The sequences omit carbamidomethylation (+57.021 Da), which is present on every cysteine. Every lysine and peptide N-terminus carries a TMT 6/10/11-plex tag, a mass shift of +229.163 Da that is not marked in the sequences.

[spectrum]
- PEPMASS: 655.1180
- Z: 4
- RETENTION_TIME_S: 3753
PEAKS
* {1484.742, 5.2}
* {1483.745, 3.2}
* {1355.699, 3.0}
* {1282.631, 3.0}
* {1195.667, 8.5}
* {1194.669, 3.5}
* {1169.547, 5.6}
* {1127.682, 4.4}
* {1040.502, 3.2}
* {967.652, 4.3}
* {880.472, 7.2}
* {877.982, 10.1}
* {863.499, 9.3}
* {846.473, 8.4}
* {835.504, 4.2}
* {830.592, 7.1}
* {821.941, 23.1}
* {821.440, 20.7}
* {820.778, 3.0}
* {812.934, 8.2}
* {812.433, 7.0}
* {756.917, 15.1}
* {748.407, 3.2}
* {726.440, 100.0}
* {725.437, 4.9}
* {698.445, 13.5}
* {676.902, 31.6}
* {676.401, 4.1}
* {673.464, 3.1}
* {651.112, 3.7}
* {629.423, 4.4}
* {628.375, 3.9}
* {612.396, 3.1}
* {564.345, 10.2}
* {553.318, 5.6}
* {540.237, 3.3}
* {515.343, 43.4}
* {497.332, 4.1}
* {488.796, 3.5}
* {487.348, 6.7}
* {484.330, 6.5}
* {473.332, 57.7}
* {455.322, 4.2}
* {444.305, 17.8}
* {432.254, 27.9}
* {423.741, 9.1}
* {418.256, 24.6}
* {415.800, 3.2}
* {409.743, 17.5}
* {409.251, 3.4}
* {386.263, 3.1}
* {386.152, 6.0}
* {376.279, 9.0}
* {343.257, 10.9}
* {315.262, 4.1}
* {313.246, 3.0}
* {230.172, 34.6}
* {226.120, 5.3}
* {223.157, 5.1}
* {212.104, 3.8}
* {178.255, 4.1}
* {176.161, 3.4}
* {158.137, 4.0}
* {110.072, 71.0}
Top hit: LTAPNHIECPQCHKPK
Reliability: high
Mods: only the fixed ones
Formula: C106[13C]12H192N29[15N]3O30S2
Calculated mass: 2616.4237 Da
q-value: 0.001
Protein's organism: Desulfitobacterium hafniense
Precursor neutral mass: 2616.443 Da
What each peak is: y1+ (376.279); y2+ (473.332); y3+ (830.592); y3++ (415.800); y4+ (967.652); y4++ (484.330); y5+ (1127.682); y5++ (564.345); y6++ (628.375); y7++ (676.902); y8++ (756.917); y9++ (821.440); y10++ (877.982); b1+ (343.257); b2+ (444.305); b3+ (515.343); b4+ (612.396); b5+ (726.440); b6+ (863.499); b6++ (432.254); b7++ (488.796); b8++ (553.318); y2-H2O+ (455.322); y8-NH3++ (748.407); y9-H2O++ (812.433); y9-NH3++ (812.934); b3-H2O+ (497.332); b6-NH3+ (846.473); b6-NH3++ (423.741); a1+ (315.262); a3+ (487.348); a5+ (698.445); a6+ (835.504); int PN (212.104); int PQ (226.120); int CPQ (386.152); int PQCHK (880.472); imm H (110.072); cleaved tag (230.172); y9++ isotope (821.941)

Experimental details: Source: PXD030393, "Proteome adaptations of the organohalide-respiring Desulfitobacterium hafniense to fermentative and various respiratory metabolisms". The sample material stems from Desulfitobacterium hafniense DCB-2. The digesting enzyme was trypsin. The measurements used Orbitrap Fusion Lumos as the mass spectrometer and HCD for fragmentation.